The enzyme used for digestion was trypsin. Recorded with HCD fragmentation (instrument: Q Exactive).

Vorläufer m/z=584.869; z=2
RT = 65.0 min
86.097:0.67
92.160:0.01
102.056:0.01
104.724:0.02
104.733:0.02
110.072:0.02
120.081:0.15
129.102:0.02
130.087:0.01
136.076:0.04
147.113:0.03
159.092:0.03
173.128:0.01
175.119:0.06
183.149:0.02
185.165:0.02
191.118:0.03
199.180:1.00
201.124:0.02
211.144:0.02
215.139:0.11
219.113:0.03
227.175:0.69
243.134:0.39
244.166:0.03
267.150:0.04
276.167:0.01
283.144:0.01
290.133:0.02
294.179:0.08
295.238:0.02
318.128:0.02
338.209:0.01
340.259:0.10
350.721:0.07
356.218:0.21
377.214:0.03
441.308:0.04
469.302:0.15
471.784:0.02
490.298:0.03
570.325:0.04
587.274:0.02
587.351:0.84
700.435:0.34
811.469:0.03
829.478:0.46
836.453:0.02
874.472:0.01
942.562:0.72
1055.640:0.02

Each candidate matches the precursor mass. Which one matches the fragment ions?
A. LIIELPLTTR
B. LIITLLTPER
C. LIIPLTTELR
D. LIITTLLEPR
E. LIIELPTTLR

A, sequence LIIELPLTTR. Matching the b and y ions to the spectrum gives 15 for A, 8 for B, 7 for C, 8 for D and 13 for E.

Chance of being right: 99%
Ions assigned: imm. L/I at 86.097; imm. E at 102.056; y(1)+ at 175.119; internal LP-CO at 183.149; a(2)+ at 199.180; internal LP at 211.144; internal LT at 215.139; b(2)+ at 227.175; internal IE at 243.134; y(2)+ at 276.167; y(5)++ at 294.179; internal IIE-H2O at 338.209; b(3)+ at 340.259; y(6)++ at 350.721; internal IIE at 356.218; y(3)+ at 377.214; a(4)+ at 441.308; b(4)+ at 469.302; y(8)++ at 471.784; y(4)+ at 490.298; y(5)-NH3+ at 570.325; y(5)+ at 587.351; y(6)+ at 700.435; y(7)-H2O+ at 811.469; y(7)+ at 829.478; y(8)+ at 942.562; y(9)+ at 1055.640